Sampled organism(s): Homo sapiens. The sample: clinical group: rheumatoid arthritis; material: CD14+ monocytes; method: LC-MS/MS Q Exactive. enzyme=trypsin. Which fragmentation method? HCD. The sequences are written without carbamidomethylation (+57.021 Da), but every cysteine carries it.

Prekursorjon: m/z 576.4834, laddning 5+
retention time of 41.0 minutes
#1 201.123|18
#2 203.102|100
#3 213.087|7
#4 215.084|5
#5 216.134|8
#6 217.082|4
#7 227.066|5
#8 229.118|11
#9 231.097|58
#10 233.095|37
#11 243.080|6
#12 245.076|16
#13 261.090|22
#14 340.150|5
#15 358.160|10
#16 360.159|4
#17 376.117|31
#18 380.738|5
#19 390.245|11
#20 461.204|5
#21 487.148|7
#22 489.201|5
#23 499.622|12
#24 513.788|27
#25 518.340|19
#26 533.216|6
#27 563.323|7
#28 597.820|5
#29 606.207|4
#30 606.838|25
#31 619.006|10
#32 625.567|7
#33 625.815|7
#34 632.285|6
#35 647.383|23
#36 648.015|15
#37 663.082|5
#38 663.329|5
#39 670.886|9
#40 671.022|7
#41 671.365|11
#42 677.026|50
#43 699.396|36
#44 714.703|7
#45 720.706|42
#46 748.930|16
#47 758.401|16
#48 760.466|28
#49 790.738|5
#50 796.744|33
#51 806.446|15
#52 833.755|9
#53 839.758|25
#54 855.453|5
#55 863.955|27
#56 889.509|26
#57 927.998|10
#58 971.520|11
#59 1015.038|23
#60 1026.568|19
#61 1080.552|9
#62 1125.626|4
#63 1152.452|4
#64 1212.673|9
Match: TEMEDLMSSKDDVGKSVHELEKSKR
ID confidence: confident, 99%
Modifications: none; Formula: C118H200N34O45S2; Calculated mass: 2877.3848 Da; Explained intensity: 90%; Bond coverage: 21 of 24; Organism: Homo sapiens; Precursor neutral mass: 2877.381 Da; Residues the ladder does not order: T1-E2, S23-R25
Fragment ions: 201.123 = DL-CO internal | 203.102 = a2 | 213.087 = b2-H2O | 216.134 = SK internal | 217.082 = ED-CO internal | 227.066 = ED-H2O internal | 229.118 = DL internal | 231.097 = b2 | 233.095 = EM-CO internal | 243.080 = EM-H2O internal | 245.076 = ED internal | 261.090 = EM internal | 340.150 = EDL-H2O internal | 358.160 = EDL internal | 360.159 = DLM internal | 376.117 = MED internal | 380.738 = y6²⁺ | 390.245 = y3 | 489.201 = MEDL internal | 499.622 = y13³⁺ | 513.788 = y8²⁺ | 518.340 = y4 | 563.323 = y9²⁺ | 606.207 = b5 | 606.838 = y10²⁺ | 619.006 = y16³⁺ | 647.383 = y5 | 648.015 = y17³⁺ | 670.886 = y11²⁺ | 677.026 = y18³⁺ | 699.396 = y12²⁺ | 720.706 = y19³⁺ | 748.930 = y13²⁺ | 758.401 = y20³⁺ | 760.466 = y6 | 796.744 = y21³⁺ | 806.446 = y14²⁺ | 839.758 = y22³⁺ | 863.955 = y15²⁺ | 889.509 = y7 | 927.998 = y16²⁺ | 971.520 = y17²⁺ | 1015.038 = y18²⁺ | 1026.568 = y8 | 1080.552 = y19²⁺ | 1125.626 = y9 | 1212.673 = y10